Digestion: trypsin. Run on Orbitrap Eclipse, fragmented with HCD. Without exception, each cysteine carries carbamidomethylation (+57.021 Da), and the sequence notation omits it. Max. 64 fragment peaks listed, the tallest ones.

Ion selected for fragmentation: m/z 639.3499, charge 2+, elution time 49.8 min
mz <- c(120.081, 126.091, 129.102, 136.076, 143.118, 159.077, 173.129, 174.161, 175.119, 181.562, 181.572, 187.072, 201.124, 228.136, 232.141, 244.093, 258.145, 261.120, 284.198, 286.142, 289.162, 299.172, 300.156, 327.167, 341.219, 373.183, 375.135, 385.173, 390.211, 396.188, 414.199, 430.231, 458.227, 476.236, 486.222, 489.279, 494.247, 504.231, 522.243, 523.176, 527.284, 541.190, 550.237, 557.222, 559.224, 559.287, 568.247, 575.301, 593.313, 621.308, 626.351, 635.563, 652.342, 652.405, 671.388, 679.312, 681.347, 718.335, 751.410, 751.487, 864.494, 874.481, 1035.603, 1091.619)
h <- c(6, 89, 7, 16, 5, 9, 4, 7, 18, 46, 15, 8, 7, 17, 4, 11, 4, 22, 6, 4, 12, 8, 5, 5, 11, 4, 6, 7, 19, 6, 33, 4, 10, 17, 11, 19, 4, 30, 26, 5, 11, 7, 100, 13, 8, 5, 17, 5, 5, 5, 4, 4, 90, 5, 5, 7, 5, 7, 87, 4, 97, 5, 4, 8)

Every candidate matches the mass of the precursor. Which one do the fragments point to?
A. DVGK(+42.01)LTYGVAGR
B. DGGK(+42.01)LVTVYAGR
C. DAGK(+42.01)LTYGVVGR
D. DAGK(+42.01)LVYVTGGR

Candidate D. Matched ions (b and y): 2 for A, 2 for B, 9 for C and 14 for D.

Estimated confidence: 99%
Fragment annotation: y1 = 175.119, y2 = 232.141, y3 = 289.162, y4 = 390.211, y5 = 489.279, y6 = 652.342, y7 = 751.410, y8 = 864.494, y10 = 1091.619, b2 = 187.072, b3 = 244.093, b4 = 414.199, b5 = 527.284, b6 = 626.351, y4-NH3 = 373.183, b4-H2O = 396.188, a2 = 159.077, internal VT-CO = 173.129, internal VT = 201.124, internal GK(+42.01) = 228.136, internal VTG = 258.145, internal K(+42.01)L = 284.198, internal AGK(+42.01) = 299.172, internal GK(+42.01)L = 341.219, Imm-K(ac)-NH3 = 126.091, Imm-Y = 136.076, Imm-K(ac) = 143.118